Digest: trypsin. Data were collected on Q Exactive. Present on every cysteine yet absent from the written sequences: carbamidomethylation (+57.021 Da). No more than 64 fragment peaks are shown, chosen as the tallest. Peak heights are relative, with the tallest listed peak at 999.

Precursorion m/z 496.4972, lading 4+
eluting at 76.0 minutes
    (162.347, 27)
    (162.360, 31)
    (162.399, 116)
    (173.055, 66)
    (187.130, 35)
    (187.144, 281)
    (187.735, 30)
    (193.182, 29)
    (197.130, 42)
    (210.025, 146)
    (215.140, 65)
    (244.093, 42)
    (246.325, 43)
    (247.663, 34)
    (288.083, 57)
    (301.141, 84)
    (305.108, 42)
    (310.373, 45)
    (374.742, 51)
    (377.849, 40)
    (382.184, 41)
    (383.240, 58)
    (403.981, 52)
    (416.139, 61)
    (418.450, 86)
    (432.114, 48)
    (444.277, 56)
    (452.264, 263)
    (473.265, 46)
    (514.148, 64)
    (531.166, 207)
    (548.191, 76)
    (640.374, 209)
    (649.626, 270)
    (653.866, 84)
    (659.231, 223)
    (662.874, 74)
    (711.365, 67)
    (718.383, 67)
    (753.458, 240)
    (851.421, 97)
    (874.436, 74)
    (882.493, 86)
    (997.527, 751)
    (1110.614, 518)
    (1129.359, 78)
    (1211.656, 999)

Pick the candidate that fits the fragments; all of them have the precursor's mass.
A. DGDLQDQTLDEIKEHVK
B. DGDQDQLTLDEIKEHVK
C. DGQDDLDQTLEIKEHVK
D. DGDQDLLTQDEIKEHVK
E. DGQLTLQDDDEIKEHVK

Select B (DGDQDQLTLDEIKEHVK).

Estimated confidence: firm, 99%
Assignments:
173.055	b2+
187.144	int. LT-CO
197.130	int. LT-H2O
215.140	int. LT
244.093	int. DQ
288.083	b3+
383.240	y3+
416.139	b4+
531.166	b5+
640.374	y5+
653.866	y11-H2O++
659.231	b6+
662.874	y11++
718.383	y12-NH3++
753.458	y6+
882.493	y7+
997.527	y8+
1110.614	y9+
1211.656	y10+